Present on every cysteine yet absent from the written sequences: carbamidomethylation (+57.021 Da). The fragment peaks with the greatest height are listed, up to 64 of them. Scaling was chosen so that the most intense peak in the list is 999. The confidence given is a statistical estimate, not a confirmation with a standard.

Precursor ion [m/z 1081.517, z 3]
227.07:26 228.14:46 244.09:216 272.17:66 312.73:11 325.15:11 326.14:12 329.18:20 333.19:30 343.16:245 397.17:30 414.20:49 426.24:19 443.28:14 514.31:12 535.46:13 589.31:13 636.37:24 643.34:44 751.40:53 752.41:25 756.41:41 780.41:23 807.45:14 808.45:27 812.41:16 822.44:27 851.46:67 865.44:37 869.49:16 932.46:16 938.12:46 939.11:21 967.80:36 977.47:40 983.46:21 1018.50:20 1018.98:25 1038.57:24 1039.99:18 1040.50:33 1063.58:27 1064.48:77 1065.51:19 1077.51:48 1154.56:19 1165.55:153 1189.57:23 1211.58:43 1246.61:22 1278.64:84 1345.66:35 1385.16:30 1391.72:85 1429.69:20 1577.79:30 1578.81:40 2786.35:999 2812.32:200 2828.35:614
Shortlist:
1. DQVAPPTINLDNPDEGCDLDLVAHEAK[+43.0058]PR (0.40)
Measured neutral mass: 3241.529 Da
Peak assignments: 227.07 b2-NH3, 244.09 b2, 272.17 y2, 325.15 b3-H2O, 326.14 b3-NH3, 329.18 internal TIN, 343.16 b3, 397.17 b4-NH3, 414.20 b4, 426.24 y7²⁺, 443.28 y3, 514.31 y4, 636.37 internal PPTINL, 780.41 y6, 812.41 y14²⁺, 822.44 b8, 851.46 y7, 1039.99 y18²⁺, 1040.50 y18²⁺ M+1, 1278.64 b12, 2812.32 y25-NH3

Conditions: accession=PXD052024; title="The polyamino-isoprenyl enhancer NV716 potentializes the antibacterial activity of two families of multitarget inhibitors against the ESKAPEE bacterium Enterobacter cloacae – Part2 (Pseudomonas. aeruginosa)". The sample derives from Pseudomonas aeruginosa BWHPSA046. Lysate (1 mg/mL) incubated with CyC32yne 200 µM or DMSO overnight; click reaction with desthiobiotin-PEG3-azide; acetone precipitation; streptavidin enrichment; in-gel trypsin digestion; nanoLC-MS/MS on Q Exactive Plus (HCD). The sample: strain: PAO1; material: total cell lysate; extract: streptavidin enrichment of desthiobiotin-clicked proteins. Cleaved with trypsin. Tandem mass spectra were obtained on Q Exactive Plus. Processing: isotope clusters collapsed and converted to charge 1; other peaks left as measured.